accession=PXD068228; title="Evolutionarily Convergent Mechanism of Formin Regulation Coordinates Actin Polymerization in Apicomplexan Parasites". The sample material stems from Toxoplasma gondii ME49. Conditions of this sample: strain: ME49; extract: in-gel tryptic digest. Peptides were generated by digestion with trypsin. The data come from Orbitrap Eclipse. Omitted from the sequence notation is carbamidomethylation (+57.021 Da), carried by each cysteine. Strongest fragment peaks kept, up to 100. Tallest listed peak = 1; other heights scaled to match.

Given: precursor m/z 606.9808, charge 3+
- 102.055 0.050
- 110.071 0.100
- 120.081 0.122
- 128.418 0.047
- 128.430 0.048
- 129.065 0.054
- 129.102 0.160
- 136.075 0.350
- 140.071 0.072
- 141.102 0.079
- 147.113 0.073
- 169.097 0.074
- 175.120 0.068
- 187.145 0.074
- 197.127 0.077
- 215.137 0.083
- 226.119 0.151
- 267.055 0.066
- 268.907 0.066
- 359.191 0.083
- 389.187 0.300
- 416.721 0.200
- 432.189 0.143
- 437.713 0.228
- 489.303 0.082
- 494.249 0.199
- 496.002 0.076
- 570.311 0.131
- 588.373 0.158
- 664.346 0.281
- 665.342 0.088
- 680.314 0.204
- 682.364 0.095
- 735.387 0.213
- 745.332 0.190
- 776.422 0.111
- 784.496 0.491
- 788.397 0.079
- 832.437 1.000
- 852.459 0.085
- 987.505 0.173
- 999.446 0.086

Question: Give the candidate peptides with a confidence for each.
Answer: KDHQGNPPLPAGLTMSR
Match probability: 99%

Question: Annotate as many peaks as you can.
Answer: 175.120: y1+, 664.346: y6+, 735.387: y7+, 832.437: y8+, 416.721: y8++, 680.314: b6+, 389.187: b7++, 437.713: b8++, 987.505: b9+, 359.191: y7-H2O++, 226.119: b2-H2O+, 129.065: int. AG, 141.102: int. PA-CO, 169.097: int. PA, 110.071: Imm-H

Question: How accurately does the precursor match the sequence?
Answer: The m/z should be 606.9808 in theory, so the error is 0.0 ppm.

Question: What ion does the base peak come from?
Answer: m/z 832.437: y8+, the last 8 residues (PAGLTMSR), charge 1+.

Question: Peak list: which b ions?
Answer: b6, b7, b8 and b9.

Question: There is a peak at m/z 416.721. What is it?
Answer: The signal at m/z 416.721 corresponds to y8++, namely the last 8 residues (PAGLTMSR), charge 2+.